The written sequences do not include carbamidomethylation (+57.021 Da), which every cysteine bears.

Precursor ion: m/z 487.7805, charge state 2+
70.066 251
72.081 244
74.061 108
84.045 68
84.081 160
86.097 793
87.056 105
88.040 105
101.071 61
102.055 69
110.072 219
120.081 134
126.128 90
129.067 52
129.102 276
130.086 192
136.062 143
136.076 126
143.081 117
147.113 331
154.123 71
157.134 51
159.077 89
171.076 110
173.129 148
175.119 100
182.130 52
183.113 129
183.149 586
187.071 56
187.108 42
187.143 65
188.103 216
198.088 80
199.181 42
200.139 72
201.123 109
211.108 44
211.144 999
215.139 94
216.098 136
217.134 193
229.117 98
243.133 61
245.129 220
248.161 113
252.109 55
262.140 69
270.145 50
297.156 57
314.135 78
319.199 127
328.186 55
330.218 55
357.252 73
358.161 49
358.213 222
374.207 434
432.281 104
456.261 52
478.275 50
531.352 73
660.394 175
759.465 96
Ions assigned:
147.113,y1+
248.161,y2+
319.199,y3+
432.281,y4+
531.352,y5+
660.394,y6+
759.465,y7+
216.098,b2+
129.102,y1-H2O+
130.086,y1-NH3+
198.088,b2-H2O+
297.156,b3-H2O+
87.056,a1+
188.103,a2+
328.186,int. VEV
72.081,immonium V
74.061,immonium T
84.045,immonium E-H2O
84.081,immonium K-NH3
86.097,immonium L/I
102.055,immonium E
Best match: NTVEVLATK (99%)
Mods: none; Chemical formula: C42H75N11O15; Theoretical neutral mass: 973.5444 Da; Bonds covered: 7 of 8; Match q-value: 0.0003; Order not shown by the fragments: N1-T2

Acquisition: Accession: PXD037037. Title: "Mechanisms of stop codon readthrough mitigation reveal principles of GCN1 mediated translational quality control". Organisms in this study: Caenorhabditis elegans and Homo sapiens. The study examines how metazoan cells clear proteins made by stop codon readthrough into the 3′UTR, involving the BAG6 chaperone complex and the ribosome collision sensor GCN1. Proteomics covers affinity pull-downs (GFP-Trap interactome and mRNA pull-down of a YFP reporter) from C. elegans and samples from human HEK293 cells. Proteolysis was carried out with trypsin. The mass spectrometer used was Q Exactive HF, with HCD as the fragmentation method.